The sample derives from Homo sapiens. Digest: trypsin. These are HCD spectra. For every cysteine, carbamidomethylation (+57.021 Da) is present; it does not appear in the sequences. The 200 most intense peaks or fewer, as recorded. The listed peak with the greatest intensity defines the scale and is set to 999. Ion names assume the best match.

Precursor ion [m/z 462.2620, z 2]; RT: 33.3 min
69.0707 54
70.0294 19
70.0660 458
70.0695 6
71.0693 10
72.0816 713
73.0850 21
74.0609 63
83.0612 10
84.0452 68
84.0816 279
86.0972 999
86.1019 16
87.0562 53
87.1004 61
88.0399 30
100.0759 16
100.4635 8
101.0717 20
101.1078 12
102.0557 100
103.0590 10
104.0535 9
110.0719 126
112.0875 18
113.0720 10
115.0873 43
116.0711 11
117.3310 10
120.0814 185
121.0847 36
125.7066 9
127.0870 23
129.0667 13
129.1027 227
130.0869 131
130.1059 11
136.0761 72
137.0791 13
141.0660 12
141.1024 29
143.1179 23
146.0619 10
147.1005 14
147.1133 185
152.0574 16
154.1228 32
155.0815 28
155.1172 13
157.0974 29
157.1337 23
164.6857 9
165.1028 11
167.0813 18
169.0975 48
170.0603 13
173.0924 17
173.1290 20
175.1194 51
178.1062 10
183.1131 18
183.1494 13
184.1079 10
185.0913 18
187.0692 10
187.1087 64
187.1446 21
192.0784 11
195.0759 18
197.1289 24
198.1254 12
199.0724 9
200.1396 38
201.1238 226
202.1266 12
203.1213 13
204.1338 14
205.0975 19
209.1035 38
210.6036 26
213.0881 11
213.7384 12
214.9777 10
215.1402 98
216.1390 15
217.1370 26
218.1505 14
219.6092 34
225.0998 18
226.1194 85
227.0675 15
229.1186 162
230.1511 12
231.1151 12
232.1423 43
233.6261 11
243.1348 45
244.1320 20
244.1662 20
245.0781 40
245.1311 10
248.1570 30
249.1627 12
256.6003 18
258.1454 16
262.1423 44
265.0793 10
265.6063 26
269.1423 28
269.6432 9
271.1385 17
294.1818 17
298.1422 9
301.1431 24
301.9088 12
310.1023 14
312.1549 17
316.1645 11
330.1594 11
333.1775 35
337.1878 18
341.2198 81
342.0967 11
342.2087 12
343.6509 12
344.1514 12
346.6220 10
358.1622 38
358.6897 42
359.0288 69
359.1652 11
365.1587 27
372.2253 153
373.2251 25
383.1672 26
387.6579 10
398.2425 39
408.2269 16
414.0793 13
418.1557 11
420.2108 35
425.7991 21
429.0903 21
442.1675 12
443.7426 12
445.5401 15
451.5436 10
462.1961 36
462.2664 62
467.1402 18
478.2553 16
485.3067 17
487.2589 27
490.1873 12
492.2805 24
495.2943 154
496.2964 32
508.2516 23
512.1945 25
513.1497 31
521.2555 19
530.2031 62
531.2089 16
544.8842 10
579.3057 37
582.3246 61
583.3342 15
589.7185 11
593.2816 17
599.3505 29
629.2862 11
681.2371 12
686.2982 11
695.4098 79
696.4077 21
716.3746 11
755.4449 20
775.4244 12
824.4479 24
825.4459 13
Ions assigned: 86.0972: imm(L/I); 72.0816: imm(V); 70.0660: imm(P); 84.0816: imm(K-NH3); 129.1027: y1-H2O; 201.1238: a2; 147.1133: y1; 229.1186: b2; 495.2943: y5; 130.0869: y1-NH3; 102.0557: imm(E); 215.1402: int(EL-CO); 341.2198: y3; 695.4098: y7; 84.0452: imm(E-H2O); 462.2664: p 2+; 582.3246: y6; 87.1004: imm(L/I) iso1; 243.1348: int(EL); 398.2425: y4; 496.2964: y5 iso1; 157.0974: int(SP-CO); 155.0815: int(PG); 824.4479: y8; 127.0870: int(PG-CO); 696.4077: y7 iso1; 73.0850: imm(V) iso1; 244.1662: y2; 167.0813: int(SP-H2O); 185.0913: int(SP); 825.4459: y8 iso1; 101.1078: imm(K); 202.1266: a2 iso1; 130.1059: y1-H2O iso1; 71.0693: imm(P) iso1; 103.0590: imm(E) iso1
Assignment: VELSPGPPK
Confidence in the match: 99%
PTMs: none | Monoisotopic mass: 922.5124 Da | Explained intensity: 57% | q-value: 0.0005 | Protein's organism: Homo sapiens | Order not fixed by the main ion series: none